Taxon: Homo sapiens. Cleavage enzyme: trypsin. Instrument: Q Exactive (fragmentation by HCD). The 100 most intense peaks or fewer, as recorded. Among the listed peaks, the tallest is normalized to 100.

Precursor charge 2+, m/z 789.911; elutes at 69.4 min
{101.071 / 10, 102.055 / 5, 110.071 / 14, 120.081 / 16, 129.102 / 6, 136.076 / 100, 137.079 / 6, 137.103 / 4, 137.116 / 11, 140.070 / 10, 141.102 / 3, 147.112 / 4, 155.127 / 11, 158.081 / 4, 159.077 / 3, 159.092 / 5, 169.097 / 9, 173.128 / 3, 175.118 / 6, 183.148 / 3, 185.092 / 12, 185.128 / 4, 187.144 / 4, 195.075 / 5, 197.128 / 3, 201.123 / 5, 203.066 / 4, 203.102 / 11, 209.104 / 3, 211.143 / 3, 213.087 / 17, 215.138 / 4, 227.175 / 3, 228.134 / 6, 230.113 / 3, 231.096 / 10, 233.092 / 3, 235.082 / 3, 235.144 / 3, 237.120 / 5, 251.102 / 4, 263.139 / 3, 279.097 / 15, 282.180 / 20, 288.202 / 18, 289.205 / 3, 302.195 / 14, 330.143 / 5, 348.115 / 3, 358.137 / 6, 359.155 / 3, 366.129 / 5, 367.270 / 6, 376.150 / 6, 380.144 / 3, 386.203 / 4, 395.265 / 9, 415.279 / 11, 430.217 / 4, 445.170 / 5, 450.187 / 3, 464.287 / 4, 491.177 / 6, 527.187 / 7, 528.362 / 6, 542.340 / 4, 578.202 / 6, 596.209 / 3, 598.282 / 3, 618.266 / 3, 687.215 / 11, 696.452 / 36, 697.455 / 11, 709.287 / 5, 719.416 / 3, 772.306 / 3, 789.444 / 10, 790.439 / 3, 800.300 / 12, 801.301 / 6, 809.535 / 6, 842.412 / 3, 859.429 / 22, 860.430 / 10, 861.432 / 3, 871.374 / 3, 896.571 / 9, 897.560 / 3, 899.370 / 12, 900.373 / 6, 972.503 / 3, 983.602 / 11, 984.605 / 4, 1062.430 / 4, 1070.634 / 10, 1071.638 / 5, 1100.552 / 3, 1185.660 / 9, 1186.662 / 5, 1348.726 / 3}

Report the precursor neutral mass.
1577.807 Da, calculated as (m/z − 1.00728) × 2.

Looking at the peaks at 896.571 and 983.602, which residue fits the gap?
For a gap of 87.031, the match is serine (S), with residue mass 87.032.

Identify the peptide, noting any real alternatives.
ETYDSSSLPALLFK(+8.01)
ID confidence: 99%

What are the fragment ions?
- a1, 102.055
- imm(F), 120.081
- imm(Y), 136.076
- imm(Y) isotope, 137.079
- y1-H2O, 137.116
- internal-PA-CO, 141.102
- y1, 155.127
- internal-PA, 169.097
- internal-SL-CO, 173.128
- internal-LP-CO, 183.148
- internal-AL, 185.128
- internal-SL, 201.123
- internal-DS, 203.066
- a2, 203.102
- internal-LP, 211.143
- b2-H2O, 213.087
- internal-LL, 227.175
- b2, 231.096
- internal-YD-CO, 251.102
- internal-YD, 279.097
- internal-LPA, 282.180
- y2, 302.195
- internal-YDS, 366.129
- b3-H2O, 376.150
- internal-TYD, 380.144
- internal-LPAL, 395.265
- y3, 415.279
- b4-H2O, 491.177
- y4, 528.362
- b5-H2O, 578.202
- y6, 696.452
- y6 isotope, 697.455
- y7, 809.535
- y8, 896.571
- y9, 983.602
- y9 isotope, 984.605
- y10, 1070.634
- y10 isotope, 1071.638
- y11, 1185.660
- y11 isotope, 1186.662
- y12, 1348.726

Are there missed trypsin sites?
Missed cleavages: none.

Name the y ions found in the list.
y1, y2, y3, y4, y6, y7, y8, y9, y10, y11 and y12.

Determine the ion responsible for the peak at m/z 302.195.
What appears at m/z 302.195 is y2, namely the last 2 residues (FK), charge 1+.